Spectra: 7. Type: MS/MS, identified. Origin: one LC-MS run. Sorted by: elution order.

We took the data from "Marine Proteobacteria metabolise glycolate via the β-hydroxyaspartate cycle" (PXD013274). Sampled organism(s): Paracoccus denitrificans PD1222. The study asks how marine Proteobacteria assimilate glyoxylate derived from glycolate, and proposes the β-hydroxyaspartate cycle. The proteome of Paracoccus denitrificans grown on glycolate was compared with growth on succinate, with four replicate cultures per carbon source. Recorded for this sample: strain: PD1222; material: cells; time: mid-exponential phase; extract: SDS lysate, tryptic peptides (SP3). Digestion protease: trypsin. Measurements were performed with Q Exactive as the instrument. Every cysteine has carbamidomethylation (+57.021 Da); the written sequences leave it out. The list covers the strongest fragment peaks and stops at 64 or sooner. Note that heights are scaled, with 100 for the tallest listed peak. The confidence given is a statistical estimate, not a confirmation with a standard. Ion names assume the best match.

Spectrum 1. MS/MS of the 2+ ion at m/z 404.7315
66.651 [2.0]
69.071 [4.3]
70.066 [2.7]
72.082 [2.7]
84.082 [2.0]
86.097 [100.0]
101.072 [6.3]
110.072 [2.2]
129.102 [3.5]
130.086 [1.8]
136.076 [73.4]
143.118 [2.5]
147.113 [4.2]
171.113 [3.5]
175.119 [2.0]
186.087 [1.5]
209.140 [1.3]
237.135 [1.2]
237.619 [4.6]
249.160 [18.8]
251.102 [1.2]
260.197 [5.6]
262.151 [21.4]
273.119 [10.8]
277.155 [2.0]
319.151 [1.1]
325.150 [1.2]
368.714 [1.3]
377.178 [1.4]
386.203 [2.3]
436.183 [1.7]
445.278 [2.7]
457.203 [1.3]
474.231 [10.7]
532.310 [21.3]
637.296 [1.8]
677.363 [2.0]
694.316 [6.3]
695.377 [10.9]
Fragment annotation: 147.113: y1 +K, 260.197: y2 +L, 445.278: y4 +GQ, 532.310: y5 +S, 695.377: y6 +Y, 277.155: b2 +IY, 129.102: y1-H2O, 130.086: y1-NH3, 677.363: y6-H2O, 249.160: a2, 186.087: internal GQ, 251.102: internal YS, 273.119: internal SGQ, 386.203: internal SGQL, 436.183: internal YSGQ, 84.082: immonium K-NH3, 86.097: immonium L/I, 101.072: immonium Q, 136.076: immonium Y
Putative IDs:
  IYSGQLK - 0.99
Precursor error: -0.7 ppm | Explained intensity: 78% | Measured neutral mass: 807.448 Da

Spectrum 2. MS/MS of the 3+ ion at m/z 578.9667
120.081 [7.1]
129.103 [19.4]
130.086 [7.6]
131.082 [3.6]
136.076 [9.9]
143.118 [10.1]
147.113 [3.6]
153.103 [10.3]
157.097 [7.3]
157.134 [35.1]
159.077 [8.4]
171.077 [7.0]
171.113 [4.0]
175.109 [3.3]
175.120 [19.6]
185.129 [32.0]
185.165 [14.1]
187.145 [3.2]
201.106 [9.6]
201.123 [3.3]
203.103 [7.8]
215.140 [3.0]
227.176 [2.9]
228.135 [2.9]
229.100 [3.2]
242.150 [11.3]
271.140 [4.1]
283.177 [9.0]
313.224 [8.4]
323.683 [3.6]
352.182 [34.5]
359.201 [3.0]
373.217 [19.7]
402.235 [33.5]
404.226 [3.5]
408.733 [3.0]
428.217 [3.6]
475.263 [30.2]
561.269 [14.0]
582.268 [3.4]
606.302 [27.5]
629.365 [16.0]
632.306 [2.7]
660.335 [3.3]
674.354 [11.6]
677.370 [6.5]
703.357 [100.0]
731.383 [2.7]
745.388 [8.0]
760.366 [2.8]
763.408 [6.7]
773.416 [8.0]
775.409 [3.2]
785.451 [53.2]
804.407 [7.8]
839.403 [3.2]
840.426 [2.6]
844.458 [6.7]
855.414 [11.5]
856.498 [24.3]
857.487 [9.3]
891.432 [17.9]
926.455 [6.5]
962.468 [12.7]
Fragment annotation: 175.120: y1 +R, 404.226: y3 +TQ, 475.263: y4 +A, 606.302: y5 +M, 703.357: y6 +P, 352.182: y6 2+, 804.407: y7 +T, 891.432: y8 +S, 962.468: y9 +A, 283.177: b3 +PGK, 561.269: b5 +YD, 674.354: b6 +I, 773.416: b7 +V, 844.458: b8 +A, 131.082: internal AS-CO, 143.118: internal VA-CO, 159.077: internal AS, 171.113: internal VA, 201.106: internal PM-CO, 229.100: internal PM, 136.076: immonium Y
Putative IDs:
  PGKYDIVASTPMATQR - 0.90
Precursor error: +0.7 ppm | Explained intensity: 45% | Measured neutral mass: 1733.878 Da

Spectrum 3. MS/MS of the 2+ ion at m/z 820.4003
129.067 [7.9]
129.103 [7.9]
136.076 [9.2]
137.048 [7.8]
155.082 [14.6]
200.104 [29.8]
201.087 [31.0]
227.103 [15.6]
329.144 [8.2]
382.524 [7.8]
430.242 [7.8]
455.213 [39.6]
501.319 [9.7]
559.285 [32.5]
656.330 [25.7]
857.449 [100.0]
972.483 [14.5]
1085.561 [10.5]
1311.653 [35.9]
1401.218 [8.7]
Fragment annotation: 501.319: y5, 857.449: y9, 972.483: y10 +D, 1085.561: y11 +L, 1311.653: y13 +PE, 656.330: y13 2+, 129.067: b2 +GA, 200.104: b3 +A, 329.144: b4 +E, 155.082: internal PG, 201.087: internal AE, 227.103: internal EP, 455.213: internal PELD
Putative IDs:
  GAAEPELDPGSDGAVVR - 0.90
Precursor error: +0.7 ppm | Explained intensity: 81% | Measured neutral mass: 1638.786 Da

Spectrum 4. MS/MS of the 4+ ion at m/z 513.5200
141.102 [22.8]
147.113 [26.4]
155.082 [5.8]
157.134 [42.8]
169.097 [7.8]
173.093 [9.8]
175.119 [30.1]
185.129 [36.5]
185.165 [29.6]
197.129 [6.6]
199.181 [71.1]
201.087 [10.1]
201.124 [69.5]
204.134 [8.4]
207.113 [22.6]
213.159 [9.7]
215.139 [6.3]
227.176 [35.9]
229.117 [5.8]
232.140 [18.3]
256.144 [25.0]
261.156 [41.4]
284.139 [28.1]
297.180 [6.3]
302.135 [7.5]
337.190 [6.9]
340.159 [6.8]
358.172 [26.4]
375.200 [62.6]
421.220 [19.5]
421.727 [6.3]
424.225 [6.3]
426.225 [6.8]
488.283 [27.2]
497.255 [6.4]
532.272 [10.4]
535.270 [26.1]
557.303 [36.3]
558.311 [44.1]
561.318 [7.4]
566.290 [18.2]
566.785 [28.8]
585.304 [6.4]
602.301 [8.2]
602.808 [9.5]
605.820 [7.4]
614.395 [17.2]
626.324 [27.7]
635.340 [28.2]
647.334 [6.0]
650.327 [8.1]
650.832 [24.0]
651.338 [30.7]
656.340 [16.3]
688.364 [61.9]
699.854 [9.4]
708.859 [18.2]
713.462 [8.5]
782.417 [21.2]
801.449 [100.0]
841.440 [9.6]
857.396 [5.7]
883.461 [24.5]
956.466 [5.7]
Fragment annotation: 147.113: y1 +K, 204.134: y2 +G, 261.156: y3 +G, 375.200: y4 +N, 488.283: y5 +L, 782.417: y7 +FF, 883.461: y8 +T, 185.129: b2 +LA, 535.270: b9 2+, 708.859: b12 2+ +VTF, 358.172: y4-NH3, 626.324: b11-H2O 2+, 699.854: b12-H2O 2+, 157.134: a2, 302.135: internal AET
Putative IDs:
  LAETEKYPHVTFFLNGGK - 0.99
Precursor error: -0.7 ppm | Explained intensity: 29% | Measured neutral mass: 2050.051 Da

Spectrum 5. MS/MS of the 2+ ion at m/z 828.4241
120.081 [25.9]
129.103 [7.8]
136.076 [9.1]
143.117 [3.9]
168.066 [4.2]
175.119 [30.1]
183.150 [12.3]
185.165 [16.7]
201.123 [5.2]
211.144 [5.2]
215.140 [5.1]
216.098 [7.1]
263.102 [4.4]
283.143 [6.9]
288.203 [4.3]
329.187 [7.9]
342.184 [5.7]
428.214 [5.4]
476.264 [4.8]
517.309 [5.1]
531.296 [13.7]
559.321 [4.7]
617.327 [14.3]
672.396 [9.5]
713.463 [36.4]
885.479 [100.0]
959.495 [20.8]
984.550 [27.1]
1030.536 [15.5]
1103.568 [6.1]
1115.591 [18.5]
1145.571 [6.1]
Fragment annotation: 175.119: y1 +R, 517.309: y5, 885.479: y9, 984.550: y10 +V, 1115.591: y11 +M, 183.150: internal PI-CO, 211.144: internal PI, 215.140: internal TL, 216.098: internal TGG, 342.184: internal PIM
Putative IDs:
  DTGGPIMVPVGDATLGR - 0.90
Precursor error: -0.7 ppm | Explained intensity: 48% | Measured neutral mass: 1654.834 Da

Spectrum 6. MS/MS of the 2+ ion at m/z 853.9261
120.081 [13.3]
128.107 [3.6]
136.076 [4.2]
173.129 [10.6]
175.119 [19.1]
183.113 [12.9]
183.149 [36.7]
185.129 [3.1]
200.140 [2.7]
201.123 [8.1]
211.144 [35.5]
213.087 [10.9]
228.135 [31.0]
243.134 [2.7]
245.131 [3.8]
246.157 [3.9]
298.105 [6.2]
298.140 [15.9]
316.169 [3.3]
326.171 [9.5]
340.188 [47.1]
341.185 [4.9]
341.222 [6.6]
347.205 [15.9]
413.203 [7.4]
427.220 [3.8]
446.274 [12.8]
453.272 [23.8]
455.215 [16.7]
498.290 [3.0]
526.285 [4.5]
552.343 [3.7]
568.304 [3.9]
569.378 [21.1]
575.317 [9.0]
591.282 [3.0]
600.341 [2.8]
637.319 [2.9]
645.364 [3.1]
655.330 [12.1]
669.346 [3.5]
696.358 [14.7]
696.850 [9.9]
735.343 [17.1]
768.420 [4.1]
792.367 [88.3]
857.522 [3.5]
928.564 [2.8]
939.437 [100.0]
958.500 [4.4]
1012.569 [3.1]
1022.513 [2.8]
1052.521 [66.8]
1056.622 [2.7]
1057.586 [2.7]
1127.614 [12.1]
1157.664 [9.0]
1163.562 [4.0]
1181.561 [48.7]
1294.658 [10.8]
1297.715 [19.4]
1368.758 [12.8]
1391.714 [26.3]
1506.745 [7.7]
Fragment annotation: 175.119: y1 +R, 246.157: y2 +A, 347.205: y3 +T, 446.274: y4 +V, 575.317: y5 +E, 735.343: y6 +C, 792.367: y7 +G, 939.437: y8 +F, 1052.521: y9 +L, 1181.561: y10 +E, 591.282: y10 2+, 1294.658: y11 +L, 1391.714: y12 +P, 696.358: y12 2+, 1506.745: y13 +D, 201.123: b2 +VT, 413.203: b4 +DP, 526.285: b5 +L, 655.330: b6 +E, 768.420: b7 +L, 1163.562: y10-H2O, 183.113: b2-H2O, 298.140: b3-H2O, 637.319: b6-H2O, 173.129: a2, 498.290: a5, 183.149: internal PL-CO, 211.144: internal PL, 213.087: internal DP, 243.134: internal LE, 326.171: internal DPL, 340.188: internal PLE, 427.220: internal TDPL, 453.272: internal PLEL, 455.215: internal DPLE, 600.341: internal PLELF, 120.081: immonium F
Putative IDs:
  VTDPLELFGCEVTAR - 0.99
Precursor error: +1.8 ppm | Explained intensity: 79% | Measured neutral mass: 1705.838 Da

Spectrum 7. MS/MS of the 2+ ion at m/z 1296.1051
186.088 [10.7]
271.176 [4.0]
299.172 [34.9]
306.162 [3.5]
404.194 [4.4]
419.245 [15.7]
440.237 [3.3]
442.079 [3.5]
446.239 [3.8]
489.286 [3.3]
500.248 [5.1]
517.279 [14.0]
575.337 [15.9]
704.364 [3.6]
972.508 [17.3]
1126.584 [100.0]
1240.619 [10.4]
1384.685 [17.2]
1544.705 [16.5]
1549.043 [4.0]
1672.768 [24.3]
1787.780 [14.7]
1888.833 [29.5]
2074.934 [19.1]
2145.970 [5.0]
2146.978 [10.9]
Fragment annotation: 306.162: y2 +MR, 419.245: y3 +L, 575.337: y5 +GV, 972.508: y9, 1126.584: y11 +PG, 1240.619: y12 +N, 1384.685: y14 +SG, 1544.705: y15 +C, 1672.768: y17 +GA, 1787.780: y18 +D, 1888.833: y19 +T, 2074.934: y20 +W, 2145.970: y21 +A, 186.088: b2 +NA, 299.172: b3 +L, 446.239: b4 +F, 517.279: b5 +A, 500.248: b5-NH3, 271.176: a3, 489.286: a5, 2146.978: y21 isotope
Putative IDs:
  NALFAWTDGACSGNPGPGGWGVLMR - 0.99
Precursor error: +4.3 ppm | Explained intensity: 95% | Measured neutral mass: 2590.196 Da